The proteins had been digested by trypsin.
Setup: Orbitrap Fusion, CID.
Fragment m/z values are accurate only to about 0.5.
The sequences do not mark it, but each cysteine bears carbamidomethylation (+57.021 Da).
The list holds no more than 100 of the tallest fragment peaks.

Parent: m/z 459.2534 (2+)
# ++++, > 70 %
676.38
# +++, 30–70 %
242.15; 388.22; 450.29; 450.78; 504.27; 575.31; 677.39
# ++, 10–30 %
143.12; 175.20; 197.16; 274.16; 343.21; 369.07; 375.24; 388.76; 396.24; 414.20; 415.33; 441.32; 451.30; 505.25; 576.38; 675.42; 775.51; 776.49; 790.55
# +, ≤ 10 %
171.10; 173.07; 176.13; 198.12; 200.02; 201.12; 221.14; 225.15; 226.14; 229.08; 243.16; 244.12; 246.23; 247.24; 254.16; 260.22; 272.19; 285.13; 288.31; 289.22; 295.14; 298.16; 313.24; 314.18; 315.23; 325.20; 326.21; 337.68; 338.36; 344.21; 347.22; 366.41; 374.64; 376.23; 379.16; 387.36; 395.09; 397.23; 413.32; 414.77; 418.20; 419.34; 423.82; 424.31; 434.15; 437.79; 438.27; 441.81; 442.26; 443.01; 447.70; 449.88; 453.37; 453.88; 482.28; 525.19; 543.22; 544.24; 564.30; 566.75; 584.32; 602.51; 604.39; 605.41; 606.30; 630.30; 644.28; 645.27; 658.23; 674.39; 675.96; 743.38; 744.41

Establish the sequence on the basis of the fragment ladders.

From precursor m/z 459.2534 and charge 2+, the neutral mass comes to 916.492 Da.

y series, read from the C-terminus, beginning at water plus a proton (19.018):
y1 175.20: +156.18 = R
y2 274.16: +98.96 = V
y3 375.24: +101.08 = T
y4 504.27: +129.03 = E
y5 575.31: +71.04 = A
y6 676.38: +101.07 = T
y7 775.51: +99.13 = V
Step from the last y ion to MH+: 141.99 = maybe A + A

Stepping through the b ions from the N-terminus, beginning from a proton (1.007):
b2 143.12: +142.11 = maybe A + A
b3 242.15: +99.03 = V
b4 343.21: +101.06 = T
b5 414.20: +70.99 = A
b6 543.22: +129.02 = E
b7 644.28: +101.06 = T
b8 743.38: +99.10 = V
Taking water and the last b ion from MH+ leaves 156.11 = R

These steps get as far as {142.11}VTAETVR, leaving the gaps open.

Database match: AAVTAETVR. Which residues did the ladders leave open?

142.11: AA, 142.074 by calculation
The whole peptide comes to 916.498 Da, against 916.492 measured.

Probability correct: 0.99
Fragment matches: 175.20: y1; 274.16: y2; 375.24: y3; 504.27: y4; 575.31: y5; 676.38: y6; 775.51: y7; 388.22: y7^2; 143.12: b2; 242.15: b3; 343.21: b4; 414.20: b5; 543.22: b6; 644.28: b7; 743.38: b8; 325.20: b4-18; 396.24: b5-18; 315.23: a4; 450.29: precursor-18^2; 376.23: y3 isotope; 397.23: b5-18 isotope; 505.25: y4 isotope; 544.24: b6 isotope; 576.38: y5 isotope; 645.27: b7 isotope; 744.41: b8 isotope; 776.49: y7 isotope